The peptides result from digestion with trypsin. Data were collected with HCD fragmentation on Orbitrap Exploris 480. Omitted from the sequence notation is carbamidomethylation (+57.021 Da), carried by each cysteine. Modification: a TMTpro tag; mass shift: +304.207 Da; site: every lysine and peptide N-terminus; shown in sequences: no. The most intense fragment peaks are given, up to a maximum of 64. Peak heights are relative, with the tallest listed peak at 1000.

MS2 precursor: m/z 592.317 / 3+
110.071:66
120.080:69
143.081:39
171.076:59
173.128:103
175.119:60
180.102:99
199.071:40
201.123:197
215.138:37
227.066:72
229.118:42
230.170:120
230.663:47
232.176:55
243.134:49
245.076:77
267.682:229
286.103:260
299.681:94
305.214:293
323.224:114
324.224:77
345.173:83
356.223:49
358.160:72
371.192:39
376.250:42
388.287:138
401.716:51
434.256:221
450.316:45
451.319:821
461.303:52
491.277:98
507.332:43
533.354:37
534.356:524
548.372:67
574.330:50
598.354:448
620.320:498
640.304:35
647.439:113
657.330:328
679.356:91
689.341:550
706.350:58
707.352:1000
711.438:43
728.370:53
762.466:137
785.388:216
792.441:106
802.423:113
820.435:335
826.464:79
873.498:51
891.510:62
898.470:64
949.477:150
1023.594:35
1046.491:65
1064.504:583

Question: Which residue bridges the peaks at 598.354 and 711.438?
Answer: They sit 113.084 apart, and that matches leucine or isoleucine (L/I) (residue mass 113.084).

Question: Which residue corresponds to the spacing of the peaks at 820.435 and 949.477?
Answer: Subtraction gives 129.042, which matches the residue mass of glutamate (E) (129.043).

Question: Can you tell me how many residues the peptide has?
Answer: Its length is 10 residues.

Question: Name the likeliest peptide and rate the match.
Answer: EGESLEDLM(+15.99)K, very high

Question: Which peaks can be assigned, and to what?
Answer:
707.352	b4
451.319	y1
1064.504	b7
689.341	b4-H2O
534.356	y2-CH4SO
620.320	b3
598.354	y2
820.435	b5
305.214	tag ion
267.682	y2-CH4SO++
434.256	b1
201.123	internal SL
949.477	b6
762.466	y4-CH4SO
802.423	b5-H2O
647.439	y3-CH4SO
792.441	a5
173.128	internal SL-CO
491.277	b2
299.681	y2++
679.356	a4
826.464	y4
245.076	internal ED
324.224	y3-CH4SO++
358.160	internal LED
227.066	internal ED-H2O
1046.491	b7-H2O
891.510	y5-CH4SO
243.134	internal LE
356.223	y3++
711.438	y3
229.118	internal DL
215.138	internal LE-CO

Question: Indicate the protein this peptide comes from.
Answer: Plastin-2 (LCP1, P13796), residues 254 to 263.

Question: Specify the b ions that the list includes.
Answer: b1, b2, b3, b4, b5, b6 and b7.

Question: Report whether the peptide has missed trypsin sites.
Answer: There are none.